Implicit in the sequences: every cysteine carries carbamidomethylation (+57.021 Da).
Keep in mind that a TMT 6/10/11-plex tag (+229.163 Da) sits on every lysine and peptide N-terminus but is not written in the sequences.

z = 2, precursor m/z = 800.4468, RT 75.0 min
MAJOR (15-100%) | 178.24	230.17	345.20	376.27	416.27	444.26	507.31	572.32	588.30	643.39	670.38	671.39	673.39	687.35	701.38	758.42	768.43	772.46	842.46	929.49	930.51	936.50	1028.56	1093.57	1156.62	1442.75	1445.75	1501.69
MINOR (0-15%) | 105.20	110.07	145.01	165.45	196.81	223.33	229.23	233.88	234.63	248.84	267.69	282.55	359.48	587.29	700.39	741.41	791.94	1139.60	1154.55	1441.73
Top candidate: DVQVSTAYMK
Estimated confidence: 99%
Modifications: only the fixed ones; Bond coverage: 9 of 9; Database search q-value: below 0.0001; From protein: TPD52 like 2 (TPD52L2, A0ABI7WT49); Protein's organism: Felis catus; Precursor neutral mass: 1598.879 Da; Order not shown by the fragments: none
Peak annotations: 376.27 y1, 507.31 y2, 670.38 y3, 741.41 y4, 842.46 y5, 929.49 y6, 1028.56 y7, 1156.62 y8, 345.20 b1, 444.26 b2, 572.32 b3, 671.39 b4, 758.42 b5, 930.51 b7, 1093.57 b8, 1139.60 y8-NH3, 416.27 a2, 643.39 a4, 791.94 parent-NH3²⁺, 230.17 intact tag

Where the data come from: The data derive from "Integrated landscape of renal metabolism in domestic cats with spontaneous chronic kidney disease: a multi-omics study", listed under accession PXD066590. Sampled organism(s): Felis catus. Proteins were cut into peptides with trypsin. Mass spectrometer used: Orbitrap Fusion Lumos.